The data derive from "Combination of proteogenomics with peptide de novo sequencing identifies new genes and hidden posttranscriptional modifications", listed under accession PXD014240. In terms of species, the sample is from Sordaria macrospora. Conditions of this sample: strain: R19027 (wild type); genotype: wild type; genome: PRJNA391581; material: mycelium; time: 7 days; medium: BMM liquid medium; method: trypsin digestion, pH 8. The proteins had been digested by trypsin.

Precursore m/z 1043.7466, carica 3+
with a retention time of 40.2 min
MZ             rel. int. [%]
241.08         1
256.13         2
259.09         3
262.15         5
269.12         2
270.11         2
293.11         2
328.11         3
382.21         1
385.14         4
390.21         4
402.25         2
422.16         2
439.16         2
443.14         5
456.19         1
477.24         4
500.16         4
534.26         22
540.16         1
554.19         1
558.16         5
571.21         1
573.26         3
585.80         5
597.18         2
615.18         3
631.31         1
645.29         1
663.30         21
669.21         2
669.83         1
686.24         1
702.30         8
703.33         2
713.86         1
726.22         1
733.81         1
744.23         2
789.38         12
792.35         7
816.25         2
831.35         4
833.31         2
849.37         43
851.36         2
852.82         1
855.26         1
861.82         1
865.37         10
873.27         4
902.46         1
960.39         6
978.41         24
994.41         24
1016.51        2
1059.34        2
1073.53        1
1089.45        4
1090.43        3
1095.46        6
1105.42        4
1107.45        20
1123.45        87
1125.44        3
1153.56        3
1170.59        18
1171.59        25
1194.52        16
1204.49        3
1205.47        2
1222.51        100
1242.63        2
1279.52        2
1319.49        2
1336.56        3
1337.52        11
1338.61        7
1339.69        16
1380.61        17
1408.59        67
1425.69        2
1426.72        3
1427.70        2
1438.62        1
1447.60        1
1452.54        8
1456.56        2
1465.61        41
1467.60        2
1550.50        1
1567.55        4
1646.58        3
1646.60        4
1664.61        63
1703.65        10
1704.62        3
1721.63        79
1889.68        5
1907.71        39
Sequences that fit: {"TGREEEYEEVWGPDDDDEEGEEGSQSR": "99%"}
PTMs: none
Calculated mass: 3128.2239 Da
Error: -1.9 ppm
Explained intensity: 79%
Cleavages seen: 19 of 26
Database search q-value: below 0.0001
From protein: Uncharacterized protein (SMACR_03054, A0A8S8ZSN4)
Protein positions: 22-48
Order not shown by the fragments: T1-E5, S26-R27
Matched peaks:
y2: 262.15
y3: 390.21
y4: 477.24
y5: 534.26
y6: 663.30
y7: 792.35
y8: 849.37
y9: 978.41
y10: 1107.45
y13: 1452.54
y14: 1567.55
y15: 1664.61
y16: 1721.63
y17: 1907.71
b5: 573.26
b6: 702.30
b7: 865.37
b8: 994.41
b9: 1123.45
b10: 1222.51
b11: 1408.59
b12: 1465.61
y6-H2O: 645.29
y8-H2O: 831.35
y9-H2O: 960.39
y10-H2O: 1089.45
y10-NH3: 1090.43
y12-H2O: 1319.49
y15-H2O: 1646.60
b12-H2O: 1447.60
a9: 1095.46
a10: 1194.52
a11: 1380.61
EE-H2O internal: 241.08
EE internal: 259.09
GPD internal: 270.11
EY internal: 293.11
PDD internal: 328.11
GPDD internal: 385.14
EEY internal: 422.16
PDDD internal: 443.14
WGPD internal: 456.19
PDDDD internal: 558.16